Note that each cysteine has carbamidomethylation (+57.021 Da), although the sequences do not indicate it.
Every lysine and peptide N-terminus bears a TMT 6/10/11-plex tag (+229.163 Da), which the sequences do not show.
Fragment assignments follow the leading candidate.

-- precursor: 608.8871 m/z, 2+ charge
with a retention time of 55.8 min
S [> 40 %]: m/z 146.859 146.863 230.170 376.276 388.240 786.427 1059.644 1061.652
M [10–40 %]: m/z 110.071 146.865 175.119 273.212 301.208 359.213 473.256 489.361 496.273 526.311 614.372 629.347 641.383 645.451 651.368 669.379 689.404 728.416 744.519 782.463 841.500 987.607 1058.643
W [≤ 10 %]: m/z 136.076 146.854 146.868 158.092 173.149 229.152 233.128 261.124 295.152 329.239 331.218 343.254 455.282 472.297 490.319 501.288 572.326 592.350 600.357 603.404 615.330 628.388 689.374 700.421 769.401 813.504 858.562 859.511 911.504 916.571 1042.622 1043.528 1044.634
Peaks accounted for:
cleaved tag 230.17
y1 376.28
b3 473.26
b1 301.21
b7 841.50
b5 629.35
b6 728.42
y4 645.45
a1 273.21
y2 489.36
y5 744.52
a6 700.42
a7 813.50
y7 916.57
b4 572.33
What it could be:
1) AGDVGVLK, probability 99%
PTMs: only the fixed ones | Error: +0.3 ppm | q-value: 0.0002 | Taxon: Homo sapiens

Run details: Species listed for the study: Homo sapiens and Bos taurus. The sample: strain: HEK293T; material: cells. Digestion of the proteins employed trypsin. Acquired on Orbitrap Fusion Lumos with HCD.